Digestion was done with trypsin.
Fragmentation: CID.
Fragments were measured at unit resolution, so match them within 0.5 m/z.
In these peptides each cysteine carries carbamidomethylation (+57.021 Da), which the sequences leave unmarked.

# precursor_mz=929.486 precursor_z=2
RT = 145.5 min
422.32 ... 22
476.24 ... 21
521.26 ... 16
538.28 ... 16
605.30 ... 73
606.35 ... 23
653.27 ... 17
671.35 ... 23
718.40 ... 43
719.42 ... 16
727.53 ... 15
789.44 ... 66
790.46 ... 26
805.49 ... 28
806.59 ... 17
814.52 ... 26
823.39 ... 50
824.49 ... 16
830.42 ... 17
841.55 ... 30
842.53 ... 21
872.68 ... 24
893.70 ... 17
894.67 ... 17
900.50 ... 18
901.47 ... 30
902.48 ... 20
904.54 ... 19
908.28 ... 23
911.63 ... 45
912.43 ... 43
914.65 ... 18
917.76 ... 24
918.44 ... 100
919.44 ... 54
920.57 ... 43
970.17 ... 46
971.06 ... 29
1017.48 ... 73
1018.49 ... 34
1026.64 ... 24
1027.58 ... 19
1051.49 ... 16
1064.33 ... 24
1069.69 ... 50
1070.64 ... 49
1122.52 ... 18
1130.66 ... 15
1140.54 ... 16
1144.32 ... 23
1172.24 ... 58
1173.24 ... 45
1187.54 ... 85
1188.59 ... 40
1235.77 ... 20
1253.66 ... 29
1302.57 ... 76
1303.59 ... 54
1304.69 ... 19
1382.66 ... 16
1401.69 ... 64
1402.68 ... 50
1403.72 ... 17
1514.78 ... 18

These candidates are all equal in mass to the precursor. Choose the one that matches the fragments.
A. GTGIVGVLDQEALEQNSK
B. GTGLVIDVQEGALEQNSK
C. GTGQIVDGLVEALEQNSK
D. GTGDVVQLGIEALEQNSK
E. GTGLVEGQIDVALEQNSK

Choose C, GTGQIVDGLVEALEQNSK. Totals of matched b and y ions: 10 for A, 9 for B, 18 for C, 10 for D and 10 for E.

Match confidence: 0.90
Fragment annotation: y4 = 476.24, y5 = 605.30, y6 = 718.40, y7 = 789.44, y8 = 918.44, y9 = 1017.48, y10 = 1130.66, y11 = 1187.54, y12 = 1302.57, y13 = 1401.69, y14 = 1514.78, b7 = 671.35, b11 = 1069.69, b12 = 1140.54, b13 = 1253.66, b14 = 1382.66, b6-H2O = 538.28, b7-H2O = 653.27, b9-H2O = 823.39, b11-H2O = 1051.49, b12-H2O = 1122.52, b9 or y16-H2O++ = 841.55, y5 iso1 = 606.35, y6 iso1 = 719.42, y7 iso1 = 790.46, b9-H2O iso1 = 824.49, y8 iso1 = 919.44, y9 iso1 = 1018.49, y11 iso1 = 1188.59, y12 iso1 = 1303.59, y13 iso1 = 1402.68